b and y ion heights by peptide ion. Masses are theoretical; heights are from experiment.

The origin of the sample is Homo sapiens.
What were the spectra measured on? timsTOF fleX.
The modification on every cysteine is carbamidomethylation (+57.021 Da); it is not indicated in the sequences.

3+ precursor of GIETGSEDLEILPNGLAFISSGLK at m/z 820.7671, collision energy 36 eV
300.1554   25 b(3)
401.2031   37 b(4)
404.2504   33 y(4)
491.2824   44 y(5)
545.2566   33 b(6)
602.3402   100 y(12)(2+)
604.3665   51 y(6)
658.8823   46 y(13)(2+)
674.2991   39 b(7)
751.4349   38 y(7)
789.3261   29 b(8)
822.4720   53 y(8)
902.4102   48 b(9)
935.5560   22 y(9)
958.5224   61 y(18)(2+)
992.5775   25 y(10)
1030.5492   44 y(20)(2+)
1031.4528   44 b(10)
1081.0730   22 y(21)(2+)
1106.6205   30 y(11)
1144.5369   56 b(11)
1145.5942   33 y(22)(2+)
1203.6732   15 y(12)
1257.6208   34 b(12)
1316.7572   33 y(13)

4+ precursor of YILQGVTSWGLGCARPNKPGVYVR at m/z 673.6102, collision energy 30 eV
277.1547   33 b(2)
345.7003   65 y(6)(2+)
390.2387   27 b(3)
518.2973   100 b(4)
575.3188   55 b(5)
593.3406   27 y(5)
674.3872   26 b(6)
690.3933   29 y(6)
708.8801   49 y(12)(2+)
737.3908   67 y(13)(2+)
775.4349   55 b(7)
793.9329   39 y(14)(2+)
822.4435   57 y(15)(2+)
915.4832   65 y(16)(2+)
958.9993   37 y(17)(2+)
1001.5200   22 b(18)(2+)
1009.5231   46 y(18)(2+)
1029.5840   31 y(9)
1059.0573   42 y(19)(2+)
1078.5571   36 b(20)(2+)
1087.5680   14 y(20)(2+)
1185.6851   17 y(10)

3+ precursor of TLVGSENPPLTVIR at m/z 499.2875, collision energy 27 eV
314.2074   53 b(3)
371.2289   60 b(4)
398.2580   100 y(7)(2+)
488.3191   81 y(4)
601.4032   40 y(5)
698.4559   65 y(6)
701.3464   69 b(7)
795.5087   78 y(7)
798.3992   45 b(8)
909.5516   48 y(8)